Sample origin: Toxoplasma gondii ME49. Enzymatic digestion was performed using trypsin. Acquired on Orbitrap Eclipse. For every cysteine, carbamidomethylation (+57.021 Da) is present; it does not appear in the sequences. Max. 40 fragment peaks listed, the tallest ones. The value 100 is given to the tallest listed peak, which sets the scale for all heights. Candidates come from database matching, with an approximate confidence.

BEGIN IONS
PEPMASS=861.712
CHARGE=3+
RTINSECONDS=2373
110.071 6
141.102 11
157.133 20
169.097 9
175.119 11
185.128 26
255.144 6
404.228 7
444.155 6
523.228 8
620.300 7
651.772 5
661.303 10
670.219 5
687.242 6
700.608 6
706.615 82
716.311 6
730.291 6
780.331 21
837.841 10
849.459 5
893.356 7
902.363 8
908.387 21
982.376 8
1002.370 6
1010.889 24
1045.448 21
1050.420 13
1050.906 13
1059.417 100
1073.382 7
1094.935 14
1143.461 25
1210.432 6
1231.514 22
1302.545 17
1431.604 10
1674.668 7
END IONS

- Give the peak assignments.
  m/z 1059.42: y18^2
m/z 185.13: b2
m/z 1143.46: y20^2
m/z 1010.89: y17^2
m/z 1231.51: y10
m/z 908.39: y7
m/z 1045.45: y8
m/z 780.33: y6
m/z 157.13: a2
m/z 1302.55: y11
m/z 1094.94: y19^2
m/z 1050.42: y18-H2O^2
m/z 1050.91: y18-NH3^2
m/z 175.12: y1
m/z 141.10: internal-PA-CO
m/z 837.84: y14^2
m/z 1431.60: y12
m/z 169.10: internal-PA
m/z 982.38: y16^2
m/z 902.36: y15^2
m/z 523.23: y8^2
m/z 620.30: y5
m/z 1674.67: y14
m/z 893.36: y15-H2O^2
m/z 404.23: y3
m/z 110.07: imm. H
m/z 687.24: internal-PGCENE
m/z 1002.37: y17-NH3^2
m/z 444.16: internal-PGCE

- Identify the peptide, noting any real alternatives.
  ALLPAPGCENEEAGEHQCSETQR
P(correct): 0.99

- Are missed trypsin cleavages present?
  It has none.